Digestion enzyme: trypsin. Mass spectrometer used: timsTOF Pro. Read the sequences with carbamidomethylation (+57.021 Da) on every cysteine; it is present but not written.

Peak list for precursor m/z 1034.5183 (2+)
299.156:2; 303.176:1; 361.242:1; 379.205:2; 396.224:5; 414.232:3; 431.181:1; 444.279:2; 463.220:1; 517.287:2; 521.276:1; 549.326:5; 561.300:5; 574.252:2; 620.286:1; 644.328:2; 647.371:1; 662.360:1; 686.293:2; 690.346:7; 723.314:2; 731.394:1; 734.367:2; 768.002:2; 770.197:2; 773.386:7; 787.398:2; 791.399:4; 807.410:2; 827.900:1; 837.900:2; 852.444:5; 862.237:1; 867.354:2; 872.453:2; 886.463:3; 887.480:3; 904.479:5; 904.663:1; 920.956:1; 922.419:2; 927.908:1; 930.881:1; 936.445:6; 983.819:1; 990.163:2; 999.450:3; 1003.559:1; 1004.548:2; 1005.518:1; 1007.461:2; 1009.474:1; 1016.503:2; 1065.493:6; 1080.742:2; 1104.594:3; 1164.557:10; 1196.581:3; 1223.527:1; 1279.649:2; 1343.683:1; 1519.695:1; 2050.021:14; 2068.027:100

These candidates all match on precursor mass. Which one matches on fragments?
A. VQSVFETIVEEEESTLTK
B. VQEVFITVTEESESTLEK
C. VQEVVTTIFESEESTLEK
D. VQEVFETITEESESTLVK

Candidate A, VQSVFETIVEEEESTLTK. Series b and y, matched ions: 15 for A, 2 for B, 2 for C and 1 for D.

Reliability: very strong
Assignments: 2068.03 is p, 1164.56 is y10, 690.35 is b6, 773.39 is b7-H2O, 1065.49 is y9, 936.45 is y8, 904.48 is b8, 549.33 is y5, 396.22 is b4-H2O, 561.30 is b5, 791.40 is b7, 886.46 is b8-H2O, 414.23 is b4, 444.28 is y4-H2O, 807.41 is y7, 920.96 is y16++, 1519.70 is b13, 361.24 is y3, 827.90 is y14++, 1003.56 is b9, 463.22 is internal-SVFE